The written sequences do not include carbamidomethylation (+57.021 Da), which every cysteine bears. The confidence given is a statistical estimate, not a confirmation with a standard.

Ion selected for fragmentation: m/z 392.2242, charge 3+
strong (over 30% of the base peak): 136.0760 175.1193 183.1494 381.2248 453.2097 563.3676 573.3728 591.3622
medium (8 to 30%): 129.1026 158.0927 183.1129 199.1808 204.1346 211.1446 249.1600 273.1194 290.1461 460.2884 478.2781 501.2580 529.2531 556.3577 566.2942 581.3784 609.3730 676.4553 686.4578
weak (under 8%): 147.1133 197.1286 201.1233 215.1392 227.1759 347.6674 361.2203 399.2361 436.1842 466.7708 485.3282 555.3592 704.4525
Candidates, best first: {"EIRPLLYDR": 0.99}
Formula: C53H87N15O15
Monoisotopic mass: 1173.6506 Da
Error: +0.1 ppm
Explained intensity: 70%
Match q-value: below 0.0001
Observed mass: 1173.651 Da
Assigned peaks:
136.0760	immonium Y
158.0927	y1-NH3
175.1193	y1
183.1494	int PL-CO
199.1808	int LL-CO
211.1446	int PL
215.1392	a2
227.1759	int LL
273.1194	y2-NH3
290.1461	y2
381.2248	b3-H2O
399.2361	b3
436.1842	y3-NH3
453.2097	y3
466.7708	y7++
478.2781	b4-H2O
566.2942	y4
581.3784	a5
591.3622	b5-H2O
609.3730	b5
704.4525	b6-H2O

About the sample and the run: The sample material stems from Moorella thermoacetica ATCC 39073. Conditions of this sample: strain: ATCC 39073. Enzyme used for proteolysis: trypsin. MS instrument: Orbitrap Fusion Lumos | fragmentation: HCD.